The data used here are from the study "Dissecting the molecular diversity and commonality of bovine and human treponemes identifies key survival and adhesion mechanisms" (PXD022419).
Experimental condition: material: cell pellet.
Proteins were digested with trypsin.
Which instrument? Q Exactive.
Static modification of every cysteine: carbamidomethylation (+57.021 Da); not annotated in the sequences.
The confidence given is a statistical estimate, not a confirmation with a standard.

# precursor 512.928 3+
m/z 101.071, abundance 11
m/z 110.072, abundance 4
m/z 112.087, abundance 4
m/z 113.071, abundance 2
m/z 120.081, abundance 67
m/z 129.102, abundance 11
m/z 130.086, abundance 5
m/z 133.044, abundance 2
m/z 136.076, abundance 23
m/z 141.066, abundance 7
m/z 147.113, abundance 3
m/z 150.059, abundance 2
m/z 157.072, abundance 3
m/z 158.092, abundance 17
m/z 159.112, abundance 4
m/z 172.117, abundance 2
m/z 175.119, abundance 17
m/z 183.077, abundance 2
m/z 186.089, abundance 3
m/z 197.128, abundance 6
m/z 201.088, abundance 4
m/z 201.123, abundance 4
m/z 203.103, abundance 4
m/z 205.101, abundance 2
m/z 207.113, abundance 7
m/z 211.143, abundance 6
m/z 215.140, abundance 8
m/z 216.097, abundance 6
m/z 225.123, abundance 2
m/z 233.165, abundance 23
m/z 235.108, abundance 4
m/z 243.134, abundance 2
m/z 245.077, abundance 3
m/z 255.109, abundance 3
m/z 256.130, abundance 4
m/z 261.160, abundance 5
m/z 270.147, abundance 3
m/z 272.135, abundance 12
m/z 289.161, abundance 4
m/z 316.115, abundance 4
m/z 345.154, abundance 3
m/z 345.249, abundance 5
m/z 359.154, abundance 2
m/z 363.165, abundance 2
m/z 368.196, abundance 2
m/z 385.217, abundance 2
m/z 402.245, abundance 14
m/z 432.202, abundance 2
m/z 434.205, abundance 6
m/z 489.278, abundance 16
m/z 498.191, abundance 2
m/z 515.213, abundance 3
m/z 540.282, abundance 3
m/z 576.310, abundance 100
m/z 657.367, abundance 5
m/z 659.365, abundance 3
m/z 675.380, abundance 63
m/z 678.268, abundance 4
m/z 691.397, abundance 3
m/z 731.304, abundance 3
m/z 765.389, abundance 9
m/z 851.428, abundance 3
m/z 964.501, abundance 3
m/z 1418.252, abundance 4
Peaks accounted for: 101.07: immonium Q, 112.09: immonium R-NH3, 120.08: immonium F, 158.09: y1-NH3, 175.12: y1, 183.08: int. AE-H2O, 201.09: int. AE, 201.12: int. SL, 207.11: a2, 216.10: int. SQ, 235.11: b2, 245.08: int. ED, 272.14: y2-NH3, 289.16: y2, 316.12: int. AED, 345.15: b3-H2O, 363.17: b3, 385.22: y3-NH3, 402.25: y3, 434.21: b4, 489.28: y4, 576.31: y5, 657.37: y6-H2O, 675.38: y6, 678.27: b6, 731.30: b7-H2O
Match: FSQAEDAIVSSLNR
Chance of being right: 99%
Other possibilities: -
Molecular formula: C65H105N19O24 | Monoisotopic mass: 1535.7580 Da | Intensity explained: 67% | Cleavages seen: 10 of 13 | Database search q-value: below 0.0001